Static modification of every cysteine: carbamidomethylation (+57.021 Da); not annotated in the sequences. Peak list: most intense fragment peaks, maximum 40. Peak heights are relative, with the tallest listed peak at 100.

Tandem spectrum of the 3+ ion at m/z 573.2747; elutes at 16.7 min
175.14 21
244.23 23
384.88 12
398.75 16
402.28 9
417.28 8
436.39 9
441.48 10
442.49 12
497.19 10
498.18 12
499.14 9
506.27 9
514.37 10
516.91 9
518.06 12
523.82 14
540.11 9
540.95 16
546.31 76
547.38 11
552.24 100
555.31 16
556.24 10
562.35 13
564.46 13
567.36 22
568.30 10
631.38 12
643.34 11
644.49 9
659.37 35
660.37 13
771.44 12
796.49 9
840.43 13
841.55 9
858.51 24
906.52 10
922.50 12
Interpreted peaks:
y1	175.14
y7	922.50
b3	417.28
b4	546.31
b5	659.37
b6	796.49
b6 2+	398.75
b7 2+	442.49
b8 2+	506.27
a5	631.38
p-H2O 3+	567.36
b4 13C	547.38
b5 13C	660.37
Match: RMEELHSQEM[Oxidation]QKR
Est. probability: 99%
Elemental formula: C68H116N24O24S2 | Intensity explained: 38% | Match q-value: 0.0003 | From protein: Splicing factor, proline- and glutamine-rich (Sfpq, Q8VIJ6) | Observed mass: 1716.802 Da | Order not shown by the fragments: R1-E3, E9-K12

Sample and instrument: Taxon: Mus musculus. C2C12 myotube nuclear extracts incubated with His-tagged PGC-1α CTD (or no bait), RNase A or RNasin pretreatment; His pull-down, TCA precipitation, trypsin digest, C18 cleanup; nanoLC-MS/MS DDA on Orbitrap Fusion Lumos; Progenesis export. Protein cleavage by trypsin. The fragment scans are low resolution (about ±0.5 m/z).